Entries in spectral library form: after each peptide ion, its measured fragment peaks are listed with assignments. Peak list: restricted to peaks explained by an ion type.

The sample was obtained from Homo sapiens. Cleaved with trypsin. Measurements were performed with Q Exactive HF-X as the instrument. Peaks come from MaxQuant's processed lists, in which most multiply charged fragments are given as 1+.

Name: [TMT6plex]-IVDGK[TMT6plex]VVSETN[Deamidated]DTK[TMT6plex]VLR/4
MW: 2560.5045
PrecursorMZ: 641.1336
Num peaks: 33
158.0929 2 y1-NH3
175.1194 17 y1
230.1709 29 tag ion
271.1774 2 y2-NH3
288.2040 2 y2
315.2602 6 a1
343.2552 10 b1
442.3239 4 b2
557.3513 16 b3
688.3732 2 y10-NH3²⁺
845.5792 29 y5
943.6383 2 a5
960.6063 23 y6
971.6315 10 b5
1042.7047 4 a6
1070.7003 10 b6
1075.6328 2 y7
1169.7706 7 b7
1176.6824 9 y8
1256.8051 2 b8
1357.8477 2 a9
1385.8459 6 b9
1392.7563 7 y10
1491.8250 5 y11
1601.9198 7 b11
1716.9482 11 b12
2005.1748 25 y14
2120.1997 2 y15
2175.2534 11 b14
2219.2712 10 y16
2246.3271 2 a15
2274.3232 5 b15
2561.5186 100 precursor
Confidence in the match: 99%

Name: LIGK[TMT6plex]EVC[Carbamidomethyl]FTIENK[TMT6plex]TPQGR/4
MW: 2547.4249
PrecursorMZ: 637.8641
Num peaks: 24
101.0713 6 imm Q
102.0552 13 imm E
120.0811 26 imm F
133.0434 12 imm C(cam)
158.0930 5 y1-NH3
175.1195 37 y1
199.1812 57 a2
227.1763 8 b2
230.1710 100 tag ion
440.2264 5 y4-NH3
457.2534 20 y4
528.3719 9 internal-IGK[TMT6plex]
544.3311 46 internal-GK[TMT6plex]E
643.3987 20 internal-GK[TMT6plex]EV
657.4162 11 internal-IGK[TMT6plex]E
1029.6034 22 b7
1158.6458 18 y8
1271.7303 23 y9
1372.7800 47 y10
1519.8467 41 b11
1662.8605 12 y12-NH3
1679.8784 61 y12
1778.9478 14 y13
2305.2600 10 y16-NH3
Confidence in the match: 99%

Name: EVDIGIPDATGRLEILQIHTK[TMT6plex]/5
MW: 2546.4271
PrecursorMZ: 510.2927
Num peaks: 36
101.0711 17 imm Q
102.0551 6 a1
110.0715 78 imm H
143.1183 12 internal-IG-CO
159.0768 6 internal-TG
171.1132 9 internal-IG
185.0926 18 internal-PD-CO
187.0718 12 internal-DA
201.1239 43 a2
211.1083 17 b2-H2O
213.0875 22 internal-PD
229.1190 20 b2
230.1709 22 tag ion
239.1146 6 internal-HT
242.1505 7 internal-LQ
286.1406 26 internal-DIG
326.1359 23 b3-H2O
344.1461 10 b3
376.2767 52 y1
439.2192 5 b4-H2O
459.3141 7 y2-H2O
477.3246 100 y2
496.2412 9 b5-H2O
514.2518 16 b5
596.3734 54 y3-H2O
614.3839 92 y3
709.4580 12 y4-H2O
727.4683 18 y4
838.5030 6 y5-NH3
1637.9941 7 y12
1691.0181 12 y13-H2O
1709.0314 27 y13
1806.0449 18 y14-H2O
1824.0594 35 y14
1903.0999 9 y15-H2O
1921.1115 18 y15
Confidence in the match: 99%